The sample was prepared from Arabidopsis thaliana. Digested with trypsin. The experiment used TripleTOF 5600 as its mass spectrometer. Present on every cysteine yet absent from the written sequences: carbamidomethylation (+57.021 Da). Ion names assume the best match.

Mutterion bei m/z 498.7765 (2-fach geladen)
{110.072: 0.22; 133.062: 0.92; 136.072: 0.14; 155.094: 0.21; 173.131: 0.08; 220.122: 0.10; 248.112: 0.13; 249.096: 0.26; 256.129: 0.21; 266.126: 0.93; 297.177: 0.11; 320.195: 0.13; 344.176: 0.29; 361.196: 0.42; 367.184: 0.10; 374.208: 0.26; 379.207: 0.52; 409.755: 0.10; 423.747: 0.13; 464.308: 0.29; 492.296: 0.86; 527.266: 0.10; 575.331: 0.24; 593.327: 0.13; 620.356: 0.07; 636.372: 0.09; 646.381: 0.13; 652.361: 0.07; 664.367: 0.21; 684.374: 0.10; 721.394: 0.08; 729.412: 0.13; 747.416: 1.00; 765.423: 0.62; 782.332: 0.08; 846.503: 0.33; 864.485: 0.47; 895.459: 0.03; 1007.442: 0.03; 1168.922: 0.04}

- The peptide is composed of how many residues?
  A total of 9 residues.

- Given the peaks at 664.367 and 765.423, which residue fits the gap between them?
  The difference is 101.056, which corresponds to threonine (T), residue mass 101.048.

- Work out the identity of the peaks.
    133.062 y1 +N
  266.126 b2 +HQ
  379.207 b3 +L
  492.296 b4 +I
  297.177 b5^2 +T
  664.367 b6 +A
  765.423 b7 +T
  864.485 b8 +V
  248.112 b2-H2O
  249.096 b2-NH3
  361.196 b3-H2O
  575.331 b5-H2O
  747.416 b7-H2O
  374.208 b7-H2O^2
  423.747 b8-H2O^2
  110.072 imm. H

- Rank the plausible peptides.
  #1 HQLITATVN: 0.99

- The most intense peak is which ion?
  That's b7-H2O at m/z 747.416, in other words the first 7 residues (HQLITAT), charge 1+ after loss of water.